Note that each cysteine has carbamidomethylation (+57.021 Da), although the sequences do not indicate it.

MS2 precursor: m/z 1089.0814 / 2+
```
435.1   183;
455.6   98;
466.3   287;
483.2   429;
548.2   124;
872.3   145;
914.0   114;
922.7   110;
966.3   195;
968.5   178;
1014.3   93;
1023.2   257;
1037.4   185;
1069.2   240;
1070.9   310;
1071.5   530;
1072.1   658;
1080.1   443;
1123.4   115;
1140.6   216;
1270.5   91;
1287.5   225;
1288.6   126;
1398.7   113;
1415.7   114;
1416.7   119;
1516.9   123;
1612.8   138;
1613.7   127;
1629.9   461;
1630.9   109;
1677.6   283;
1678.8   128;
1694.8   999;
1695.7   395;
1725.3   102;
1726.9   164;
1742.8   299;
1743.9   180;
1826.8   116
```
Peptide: QRVVPGMSLTAFQTLLTSNN [99%]
Error: +7.9 ppm
Matched intensity: 67%
Cleavages seen: 9 of 19
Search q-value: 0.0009
Protein match: Prophage P2a protein 59 extracellular polysaccharide deacetylase, lipid-anchored (lp_2397, F9UQT8)
Location: 264-283
Organism: Lactiplantibacillus plantarum
Neutral mass: 2176.148 Da
Interpreted peaks: {"435.1": "y4+", "548.2": "y5+ +L", "1037.4": "y9+", "1694.8": "y16+", "483.2": "b4+", "968.5": "b9+", "1140.6": "b11+ +TA", "1287.5": "b12+ +F", "1415.7": "b13+ +Q", "1629.9": "b15+ +TL", "1742.8": "b16+ +L", "922.7": "b17++ +T", "1023.2": "b19++ +SN", "466.3": "b4-NH3+", "1123.4": "b11-NH3+", "1270.5": "b12-NH3+", "1398.7": "b13-NH3+", "1612.8": "b15-NH3+", "1826.8": "b17-NH3+", "872.3": "y8-H2O+ or b16++", "1080.1": "parent-H2O++", "1288.6": "b12+ 13C", "1416.7": "b13+ 13C", "1613.7": "b15-NH3+ 13C", "1630.9": "b15+ 13C", "1695.7": "y16+ 13C", "1743.9": "b16+ 13C"}

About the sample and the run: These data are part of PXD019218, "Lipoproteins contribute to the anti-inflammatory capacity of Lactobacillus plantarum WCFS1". The sample was taken from Lactiplantibacillus plantarum WCFS1. Experimental condition: strain: WCFS1; material: culture supernatant proteins; medium: chemically defined medium; extract: TCA precipitation, SDS-PAGE gel slices; genotype: lgt deletion mutant; fraction: gel slice 5. The peptides result from digestion with trypsin. Note that the data were acquired on LTQ Orbitrap with CID fragmentation. Fragments were measured at unit resolution, so match them within 0.5 m/z.